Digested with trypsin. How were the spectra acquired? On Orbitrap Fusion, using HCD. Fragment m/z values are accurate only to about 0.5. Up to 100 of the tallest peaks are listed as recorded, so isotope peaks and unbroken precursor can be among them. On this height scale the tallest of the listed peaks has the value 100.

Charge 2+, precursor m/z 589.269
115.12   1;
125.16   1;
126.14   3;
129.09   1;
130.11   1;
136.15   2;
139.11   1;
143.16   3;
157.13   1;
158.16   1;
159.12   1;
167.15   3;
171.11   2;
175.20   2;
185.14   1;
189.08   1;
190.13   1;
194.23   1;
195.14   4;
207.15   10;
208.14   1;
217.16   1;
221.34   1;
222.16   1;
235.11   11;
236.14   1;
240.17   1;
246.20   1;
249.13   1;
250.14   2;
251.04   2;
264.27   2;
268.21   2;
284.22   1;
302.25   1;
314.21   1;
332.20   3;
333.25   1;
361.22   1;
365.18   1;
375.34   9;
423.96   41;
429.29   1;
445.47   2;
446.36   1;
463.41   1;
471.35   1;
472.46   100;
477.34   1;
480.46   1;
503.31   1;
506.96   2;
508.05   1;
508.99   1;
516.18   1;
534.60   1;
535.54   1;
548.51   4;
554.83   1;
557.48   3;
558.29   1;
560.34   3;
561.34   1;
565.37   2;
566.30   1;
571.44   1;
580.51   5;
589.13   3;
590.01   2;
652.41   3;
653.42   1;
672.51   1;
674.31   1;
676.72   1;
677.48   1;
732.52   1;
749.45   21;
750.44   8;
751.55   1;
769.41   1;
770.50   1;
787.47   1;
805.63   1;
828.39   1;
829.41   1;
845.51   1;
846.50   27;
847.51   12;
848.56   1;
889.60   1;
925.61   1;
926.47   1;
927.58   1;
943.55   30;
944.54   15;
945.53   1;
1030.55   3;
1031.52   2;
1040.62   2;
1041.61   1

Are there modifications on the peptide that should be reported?
Yes, modified as follows: oxidation on M1.

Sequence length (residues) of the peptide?
11 residues long.

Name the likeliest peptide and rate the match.
M[+15.9949]SPPPSGFGER
Match probability: 99%

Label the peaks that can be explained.
175.20 is y1 | 207.15 is a2 | 235.11 is b2 | 332.20 is b3 | 375.34 is y7(2+) | 423.96 is y8(2+) | 472.46 is y9(2+) | 506.96 is y10-H2O(2+) | 565.37 is y5 | 580.51 is prec-H2O(2+) | 749.45 is y7 | 750.44 is y7 13C | 846.50 is y8 | 847.51 is y8 13C | 943.55 is y9 | 944.54 is y9 13C | 1030.55 is y10 | 1031.52 is y10 13C

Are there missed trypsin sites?
None present.